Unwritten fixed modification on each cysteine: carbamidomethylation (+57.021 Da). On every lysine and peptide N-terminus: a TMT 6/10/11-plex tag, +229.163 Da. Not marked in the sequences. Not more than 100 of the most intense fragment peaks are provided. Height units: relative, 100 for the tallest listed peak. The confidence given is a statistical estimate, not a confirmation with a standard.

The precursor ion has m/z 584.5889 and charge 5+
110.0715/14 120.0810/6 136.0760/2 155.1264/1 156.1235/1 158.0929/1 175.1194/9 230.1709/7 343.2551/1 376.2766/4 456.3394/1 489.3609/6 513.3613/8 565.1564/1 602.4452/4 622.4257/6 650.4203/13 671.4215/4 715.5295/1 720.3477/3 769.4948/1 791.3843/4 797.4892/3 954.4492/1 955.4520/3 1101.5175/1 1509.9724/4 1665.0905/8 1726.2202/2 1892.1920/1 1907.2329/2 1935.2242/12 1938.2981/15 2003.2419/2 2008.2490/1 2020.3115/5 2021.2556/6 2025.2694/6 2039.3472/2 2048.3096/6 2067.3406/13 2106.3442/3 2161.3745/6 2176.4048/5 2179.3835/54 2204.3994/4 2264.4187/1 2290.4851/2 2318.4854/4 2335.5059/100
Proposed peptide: KITKKPIPDEHLILK
Match confidence: 0.98
Close rivals: nothing close
PTMs: only the fixed ones; Chemical formula: C123[13C]20H245N26[15N]5O31; Mass error: +0.4 ppm; Explained intensity: 21%; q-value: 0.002; From protein: Protein transport protein Sec31A (SEC31A, O94979); Observed mass: 2917.908 Da; Residues whose order the peaks leave open: K1-I7, P8-D9
Identified fragments:
376.28 → y1
489.36 → y2
602.45 → y3
715.53 → y4
1726.22 → b7
1938.30 → b9
2067.34 → b10
2204.40 → b11
2039.35 → a10
2176.40 → a11
110.07 → imm H
230.17 → cleaved tag

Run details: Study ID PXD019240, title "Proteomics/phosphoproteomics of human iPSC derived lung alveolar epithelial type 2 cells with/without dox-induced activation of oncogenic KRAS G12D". Species: Homo sapiens. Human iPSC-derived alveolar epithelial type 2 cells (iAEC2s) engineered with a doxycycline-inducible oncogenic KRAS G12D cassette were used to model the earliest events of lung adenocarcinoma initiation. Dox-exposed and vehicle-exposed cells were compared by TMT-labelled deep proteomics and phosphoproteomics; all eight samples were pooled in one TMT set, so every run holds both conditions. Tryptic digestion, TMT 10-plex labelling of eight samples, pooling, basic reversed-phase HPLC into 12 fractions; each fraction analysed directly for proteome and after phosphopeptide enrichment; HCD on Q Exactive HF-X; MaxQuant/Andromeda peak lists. Experimental condition: strain: iPSC line with NKX2-1 GFP and SFTPC tdTomato reporters; material: iPSC-derived alveolar epithelial type 2 cells; genotype: doxycycline-inducible KRAS G12D in AAVS1; extract: whole proteome; tmt mix: doxycycline vs vehicle. Enzyme: trypsin. The peptides were measured on Q Exactive HF-X. Note that fragments of known charge are reported as if singly charged.